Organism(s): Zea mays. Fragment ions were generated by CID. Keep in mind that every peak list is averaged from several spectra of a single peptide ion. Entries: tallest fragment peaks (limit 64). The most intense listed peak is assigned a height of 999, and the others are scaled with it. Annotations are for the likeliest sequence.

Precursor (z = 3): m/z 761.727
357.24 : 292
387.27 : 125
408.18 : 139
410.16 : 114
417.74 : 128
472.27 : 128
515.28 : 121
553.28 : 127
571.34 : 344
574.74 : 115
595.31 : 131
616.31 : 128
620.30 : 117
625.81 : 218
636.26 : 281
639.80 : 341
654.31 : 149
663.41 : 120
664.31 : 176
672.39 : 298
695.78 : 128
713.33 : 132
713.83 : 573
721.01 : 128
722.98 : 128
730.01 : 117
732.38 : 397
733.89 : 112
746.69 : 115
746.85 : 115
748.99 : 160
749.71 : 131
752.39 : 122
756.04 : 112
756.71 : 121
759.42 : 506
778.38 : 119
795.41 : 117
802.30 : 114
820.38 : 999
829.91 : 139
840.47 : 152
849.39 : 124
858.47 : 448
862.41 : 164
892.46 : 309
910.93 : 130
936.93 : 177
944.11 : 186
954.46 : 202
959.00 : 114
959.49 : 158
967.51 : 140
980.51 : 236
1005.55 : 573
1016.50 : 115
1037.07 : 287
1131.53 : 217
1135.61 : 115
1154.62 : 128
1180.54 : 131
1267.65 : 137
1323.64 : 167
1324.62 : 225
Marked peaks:
y3 +PLK 357.24
y4 +D 472.27
y5 +V 571.34
y6 +T 672.39
y7 +S 759.42
y8 +V 858.47
y9 +F 1005.55
y11 +DF 1267.65
y13^2 +PV 732.38
y18^2 980.51
b6 636.26
b8 +LA 820.38
b10 +PV 1016.50
b11 +D 1131.53
b12^2 +F 639.80
b13^2 +F 713.33
y8-H2O 840.47
y10-NH3 1135.61
y11-NH3^2 625.81
parent-NH3^3 756.04
int DFF 410.16
Ranking:
- EGHPSQLAPVDFFVSTVDPLK, near certain
Elemental formula: C105H159N25O32